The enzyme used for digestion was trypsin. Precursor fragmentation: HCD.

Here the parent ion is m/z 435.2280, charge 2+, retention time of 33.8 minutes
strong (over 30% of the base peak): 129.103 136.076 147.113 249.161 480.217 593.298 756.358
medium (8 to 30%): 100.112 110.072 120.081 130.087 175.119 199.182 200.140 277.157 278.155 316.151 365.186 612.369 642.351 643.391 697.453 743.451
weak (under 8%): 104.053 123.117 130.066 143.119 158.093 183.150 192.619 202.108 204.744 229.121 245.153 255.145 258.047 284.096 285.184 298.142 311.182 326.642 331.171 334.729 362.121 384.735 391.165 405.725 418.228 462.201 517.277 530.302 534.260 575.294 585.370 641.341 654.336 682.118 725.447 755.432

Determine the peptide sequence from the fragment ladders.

Precursor record: m/z 435.2280 | charge 2+ | neutral mass 868.441 Da.

Beginning at water plus a proton (19.018), read the y ions from the C-terminus:
y1 147.113: +128.095 = K
y2 278.155: +131.042 = M
y3 365.186: +87.031 = S
y4 480.217: +115.031 = D
y5 593.298: +113.081 = L/I
y6 756.358: +163.060 = Y
From the last y ion to the intact peptide (MH+): 113.09 = L/I

The peptide comes out as LYLDSMK, calculated mass 868.436 Da. The steps do not tell L from I, so the letters chosen there are not shown by the ladders.

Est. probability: 0.99
Fragment assignments: 136.08 [imm Y], 593.30 [y_5], 249.16 [a_2], 756.36 [y_6], 147.11 [y_1], 480.22 [y_4], 129.10 [y_1-H2O], 365.19 [y_3], 130.09 [y_1-NH3], 316.15 [int LDS], 278.16 [y_2], 277.16 [b_2], 298.14 [int LDS-H2O], 104.05 [imm M], 229.12 [int LD], 462.20 [y_4-H2O], 575.29 [y_5-H2O]